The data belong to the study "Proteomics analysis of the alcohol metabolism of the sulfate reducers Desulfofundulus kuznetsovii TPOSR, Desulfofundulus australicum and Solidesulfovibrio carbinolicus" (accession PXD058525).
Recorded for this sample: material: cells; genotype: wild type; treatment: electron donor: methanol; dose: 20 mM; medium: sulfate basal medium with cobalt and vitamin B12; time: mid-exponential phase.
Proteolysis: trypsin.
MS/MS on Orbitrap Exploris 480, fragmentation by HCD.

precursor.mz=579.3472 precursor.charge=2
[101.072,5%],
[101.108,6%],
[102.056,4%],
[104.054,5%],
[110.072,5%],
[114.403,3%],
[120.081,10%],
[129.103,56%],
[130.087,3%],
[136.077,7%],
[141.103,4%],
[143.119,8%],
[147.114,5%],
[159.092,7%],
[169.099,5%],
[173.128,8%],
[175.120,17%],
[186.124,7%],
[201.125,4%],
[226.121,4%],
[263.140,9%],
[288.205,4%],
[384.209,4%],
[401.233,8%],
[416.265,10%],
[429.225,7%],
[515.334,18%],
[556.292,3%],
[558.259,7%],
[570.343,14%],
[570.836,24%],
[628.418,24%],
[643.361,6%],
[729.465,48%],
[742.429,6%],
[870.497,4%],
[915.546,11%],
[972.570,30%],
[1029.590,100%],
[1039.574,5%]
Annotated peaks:
m/z 175.120: y1
m/z 288.205: y2
m/z 416.265: y3
m/z 515.334: y4
m/z 628.418: y5
m/z 729.465: y6
m/z 915.546: y7
m/z 972.570: y8
m/z 1029.590: y9
m/z 186.124: b2
m/z 429.225: b4
m/z 643.361: b6
m/z 742.429: b7
m/z 870.497: b8
m/z 169.099: b2-NH3
m/z 226.121: b3-NH3
m/z 101.108: a1
m/z 401.233: a4
m/z 570.343: precursor-H2O++
m/z 570.836: precursor-NH3++
m/z 101.072: Imm-Q
m/z 159.092: Imm-W
Peptide candidates:
1. KGGWTLVQLR (prob. 99%)
Modified residues: none | Theoretical neutral mass: 1156.6717 Da | Mass error: +7.1 ppm | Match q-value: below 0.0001 | Order not shown by the fragments: none